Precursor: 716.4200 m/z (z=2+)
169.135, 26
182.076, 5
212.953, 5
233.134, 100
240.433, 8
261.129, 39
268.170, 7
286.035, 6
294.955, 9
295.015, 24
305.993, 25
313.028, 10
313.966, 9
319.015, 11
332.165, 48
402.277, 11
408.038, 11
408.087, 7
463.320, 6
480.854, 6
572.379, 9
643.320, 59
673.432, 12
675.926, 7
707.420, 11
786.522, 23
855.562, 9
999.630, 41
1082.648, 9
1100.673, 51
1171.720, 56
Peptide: M[Oxidation]IATGGVITGLAALK - confident, 99%
PTMs: oxidation on M1 | Elemental formula: C63H114N16O19S | Error: +6.1 ppm | Explained intensity: 63% | Protein: Transmembrane protein 200A (TMEM200A, Q86VY9) | Residues: 1-15 | Organism: Homo sapiens | Measured neutral mass: 1430.825 Da
Assignments: 402.277 y4, 572.379 y6, 673.432 y7, 786.522 y8, 999.630 y11, 1100.673 y12, 1171.720 y13, 261.129 b2, 332.165 b3, 1082.648 y12-H2O, 268.170 b3-CH4SO, 233.134 a2, 707.420 p-H2O++

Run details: The sample originates from Homo sapiens. Enzyme used for proteolysis: trypsin. Tandem mass spectra were obtained by HCD.